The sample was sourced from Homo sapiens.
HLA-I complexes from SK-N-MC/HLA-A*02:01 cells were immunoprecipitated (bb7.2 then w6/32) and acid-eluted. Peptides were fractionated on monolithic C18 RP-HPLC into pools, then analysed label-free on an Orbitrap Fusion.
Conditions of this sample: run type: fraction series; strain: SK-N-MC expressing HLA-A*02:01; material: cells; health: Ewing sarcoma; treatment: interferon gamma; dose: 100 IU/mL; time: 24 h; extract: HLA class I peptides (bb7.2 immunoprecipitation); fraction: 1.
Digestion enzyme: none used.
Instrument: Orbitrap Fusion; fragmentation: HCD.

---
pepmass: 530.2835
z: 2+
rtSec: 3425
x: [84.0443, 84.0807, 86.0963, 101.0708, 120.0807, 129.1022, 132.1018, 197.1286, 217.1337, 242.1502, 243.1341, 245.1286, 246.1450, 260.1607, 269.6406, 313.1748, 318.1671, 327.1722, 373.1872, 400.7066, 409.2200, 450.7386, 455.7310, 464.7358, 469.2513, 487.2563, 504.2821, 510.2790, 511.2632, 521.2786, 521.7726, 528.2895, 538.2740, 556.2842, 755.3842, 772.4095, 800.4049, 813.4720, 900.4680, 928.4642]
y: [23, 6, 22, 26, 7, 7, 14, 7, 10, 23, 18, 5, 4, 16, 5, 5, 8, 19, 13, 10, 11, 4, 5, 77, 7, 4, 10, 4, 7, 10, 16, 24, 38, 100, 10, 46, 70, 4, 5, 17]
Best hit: RPASGSPFQL, 99%
Monoisotopic mass: 1058.5509 Da | Error: +1.5 ppm | Explained intensity: 90% | Backbone bonds with an ion: 5 of 9 | From protein: E3 ubiquitin-protein ligase UHRF1 (UHRF1, Q96T88) | Organism: Homo sapiens | Neutral mass: 1058.552 Da | Order not shown by the fragments: R1-G5
Interpreted peaks: 132.1018 (y1), 260.1607 (y2), 504.2821 (y4), 469.2513 (b5), 556.2842 (b6), 327.1722 (b7 2+), 800.4049 (b8), 400.7066 (b8 2+), 928.4642 (b9), 464.7358 (b9 2+), 242.1502 (y2-H2O), 243.1341 (y2-NH3), 487.2563 (y4-NH3), 538.2740 (b6-H2O), 269.6406 (b6-H2O 2+), 318.1671 (b7-H2O 2+), 455.7310 (b9-H2O 2+), 528.2895 (a6), 772.4095 (a8), 900.4680 (a9), 521.2786 (precursor-H2O 2+), 521.7726 (precursor-NH3 2+), 217.1337 (internal PF-CO), 245.1286 (internal PF), 373.1872 (internal PFQ), 84.0443 (imm. Q-NH3), 86.0963 (imm. L/I), 101.0708 (imm. Q), 120.0807 (imm. F)